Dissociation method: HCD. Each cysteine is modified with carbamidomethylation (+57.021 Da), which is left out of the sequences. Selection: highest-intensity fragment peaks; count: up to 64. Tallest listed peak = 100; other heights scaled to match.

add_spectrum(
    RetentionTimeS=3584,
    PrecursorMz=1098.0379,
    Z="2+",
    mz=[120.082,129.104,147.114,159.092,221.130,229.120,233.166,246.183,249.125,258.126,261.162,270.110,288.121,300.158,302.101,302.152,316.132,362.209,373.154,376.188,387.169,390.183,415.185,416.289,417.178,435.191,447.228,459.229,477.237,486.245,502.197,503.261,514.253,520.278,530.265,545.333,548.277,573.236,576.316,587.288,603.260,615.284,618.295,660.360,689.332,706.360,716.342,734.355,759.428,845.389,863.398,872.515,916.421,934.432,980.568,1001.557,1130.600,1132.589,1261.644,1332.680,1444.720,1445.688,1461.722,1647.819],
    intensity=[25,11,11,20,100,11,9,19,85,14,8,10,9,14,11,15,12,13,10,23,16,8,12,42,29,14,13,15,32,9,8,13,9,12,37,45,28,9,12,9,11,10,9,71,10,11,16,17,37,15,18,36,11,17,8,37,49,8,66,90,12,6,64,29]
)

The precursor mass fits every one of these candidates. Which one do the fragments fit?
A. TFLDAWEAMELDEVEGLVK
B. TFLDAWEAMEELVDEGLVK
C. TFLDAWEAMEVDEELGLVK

The answer is TFLDAWEAMEELVDEGLVK, option B. The b and y ions that match come to 17 for A, 19 for B and 16 for C.

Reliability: 99%
Peak annotations: y1 = 147.114 | y2 = 246.183 | y4 = 416.289 | y5 = 545.333 | y6 = 660.360 | y7 = 759.428 | y8 = 872.515 | y9 = 1001.557 | y10 = 1130.600 | y11 = 1261.644 | y12 = 1332.680 | y13 = 1461.722 | b2 = 249.125 | b3 = 362.209 | b4 = 477.237 | b5 = 548.277 | b6 = 734.355 | b7 = 863.398 | b8 = 934.432 | y1-18 = 129.104 | b4-18 = 459.229 | b5-18 = 530.265 | b6-18 = 716.342 | b7-18 = 845.389 | b8-18 = 916.421 | a2 = 221.130 | a5 = 520.278 | a6 = 706.360 | internal LD = 229.120 | internal FL-28 = 233.166 | internal AW = 258.126 | internal FL = 261.162 | internal LDA = 300.158 | internal DEG = 302.101 | internal WE = 316.132 | internal DAW = 373.154 | internal FLD = 376.188 | internal AWE = 387.169 | internal DEGL = 415.185 | internal FLDA = 447.228 | internal DAWE = 502.197 | F immonium = 120.082 | W immonium = 159.092